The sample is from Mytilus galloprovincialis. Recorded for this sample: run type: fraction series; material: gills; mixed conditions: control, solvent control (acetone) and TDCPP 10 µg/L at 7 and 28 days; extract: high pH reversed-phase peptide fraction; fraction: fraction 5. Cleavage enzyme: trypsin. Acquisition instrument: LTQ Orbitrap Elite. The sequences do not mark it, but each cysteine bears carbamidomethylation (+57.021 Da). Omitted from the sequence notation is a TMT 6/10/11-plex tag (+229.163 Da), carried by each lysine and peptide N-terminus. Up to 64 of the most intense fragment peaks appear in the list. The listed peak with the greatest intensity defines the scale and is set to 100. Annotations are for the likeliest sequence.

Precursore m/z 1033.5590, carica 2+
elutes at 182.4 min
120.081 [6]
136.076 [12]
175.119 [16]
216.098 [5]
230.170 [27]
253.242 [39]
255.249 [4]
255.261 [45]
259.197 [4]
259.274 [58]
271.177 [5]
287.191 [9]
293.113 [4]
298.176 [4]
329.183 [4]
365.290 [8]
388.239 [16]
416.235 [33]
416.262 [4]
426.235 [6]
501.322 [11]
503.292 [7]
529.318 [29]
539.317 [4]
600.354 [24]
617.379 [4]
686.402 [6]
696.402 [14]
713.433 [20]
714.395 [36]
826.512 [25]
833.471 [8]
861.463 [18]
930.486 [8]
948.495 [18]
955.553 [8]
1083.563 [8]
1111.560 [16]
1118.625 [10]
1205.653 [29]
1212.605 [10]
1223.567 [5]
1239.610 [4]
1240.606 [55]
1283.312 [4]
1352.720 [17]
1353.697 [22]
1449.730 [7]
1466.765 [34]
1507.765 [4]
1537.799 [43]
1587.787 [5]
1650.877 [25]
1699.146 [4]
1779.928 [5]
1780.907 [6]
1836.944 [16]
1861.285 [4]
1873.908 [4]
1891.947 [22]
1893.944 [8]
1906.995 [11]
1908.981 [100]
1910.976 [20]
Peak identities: 175.119 [y1 +R], 416.262 [y3 +QI], 503.292 [y4 +S], 713.433 [y6 +PI], 826.512 [y7 +L], 955.553 [y8 +E], 1118.625 [y9 +Y], 1205.653 [y10 +S], 1352.720 [y11 +F], 1466.765 [y12 +N], 1537.799 [y13 +A], 1779.928 [y15 +EL], 287.191 [b1 +G], 416.235 [b2 +E], 529.318 [b3 +L], 600.354 [b4 +A], 714.395 [b5 +N], 861.463 [b6 +F], 948.495 [b7 +S], 1111.560 [b8 +Y], 1240.606 [b9 +E], 1353.697 [b10 +L], 271.177 [y2-17], 696.402 [y6-17], 1449.730 [y12-17], 930.486 [b7-18], 1223.567 [b9-17], 259.197 [a1], 388.239 [a2], 501.322 [a3], 686.402 [a5], 833.471 [a6], 1083.563 [a8], 1212.605 [a9], 216.098 [internal SQ], 293.113 [internal YE], 298.176 [internal PIS], 329.183 [internal ISQ], 426.235 [internal PISQ], 539.317 [internal PISQI], 120.081 [Imm-F], 136.076 [Imm-Y], 230.170 [cleaved tag]
Proposed sequence: GELANFSYELPISQIR (prob. 99%)
Elemental formula: C91[13C]4H149N22[15N]O28 | Calculated monoisotopic mass: 2065.1047 Da | Precursor error: -0.6 ppm | Bond coverage: 13 of 15 | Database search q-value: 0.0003 | Protein match: EDR1/CTR1/ARMC3-like peptidase-like domain-containing protein (MGAL_10B053277, A0A8B6FWK6) | Position in protein: 778-793 | Protein's organism: Mytilus galloprovincialis | Observed mass: 2065.103 Da | Residues whose order the peaks leave open: P11-I12, Q14-I15